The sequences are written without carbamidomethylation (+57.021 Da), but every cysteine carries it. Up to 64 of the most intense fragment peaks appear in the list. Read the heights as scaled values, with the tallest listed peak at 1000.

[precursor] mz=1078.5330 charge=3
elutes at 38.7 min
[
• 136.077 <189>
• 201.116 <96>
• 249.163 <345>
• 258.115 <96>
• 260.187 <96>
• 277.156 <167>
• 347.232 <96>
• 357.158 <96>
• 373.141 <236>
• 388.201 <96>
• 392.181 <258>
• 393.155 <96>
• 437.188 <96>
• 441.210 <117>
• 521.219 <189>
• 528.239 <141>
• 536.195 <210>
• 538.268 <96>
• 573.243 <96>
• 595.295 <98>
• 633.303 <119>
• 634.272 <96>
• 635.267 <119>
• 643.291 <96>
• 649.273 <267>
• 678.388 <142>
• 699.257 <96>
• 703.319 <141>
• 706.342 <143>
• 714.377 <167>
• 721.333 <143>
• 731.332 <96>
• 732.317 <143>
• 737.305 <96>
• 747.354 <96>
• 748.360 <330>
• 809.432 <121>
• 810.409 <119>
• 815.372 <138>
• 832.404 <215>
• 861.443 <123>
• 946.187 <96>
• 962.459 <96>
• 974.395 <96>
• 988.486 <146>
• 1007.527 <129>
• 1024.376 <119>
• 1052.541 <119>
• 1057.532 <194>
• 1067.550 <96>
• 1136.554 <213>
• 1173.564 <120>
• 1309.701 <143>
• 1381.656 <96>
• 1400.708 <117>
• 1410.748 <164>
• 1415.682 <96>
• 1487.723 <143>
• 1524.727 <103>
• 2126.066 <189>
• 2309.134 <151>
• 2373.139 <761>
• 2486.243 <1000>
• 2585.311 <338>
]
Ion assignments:
136.08: imm Y
249.16: a2
277.16: b2
347.23: y3
392.18: b3
521.22: b4
649.27: b5
678.39: y6
731.33: b6-NH3
748.36: b6
861.44: b7
1007.53: y9
1136.55: y21++
1309.70: y12
1410.75: y13
1487.72: b27++
2373.14: y22
2486.24: y23
2585.31: y24
Peptide: IYDEQVLTM[Oxidation]ATEEAVNTSSKETVMTVSLK (prob. 0.90)
Modified residues: oxidation on M9 | Elemental formula: C137H229N33O52S2 | Error: +1.3 ppm | Explained intensity: 48% | Organism: Cucumis melo

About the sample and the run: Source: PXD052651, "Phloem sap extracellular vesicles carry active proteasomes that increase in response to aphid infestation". This sample is of Cucumis melo var. momordica origin. The sample: material: phloem sap extracellular vesicles. The proteins were cleaved with trypsin. Tandem mass spectra were obtained on TripleTOF 5600.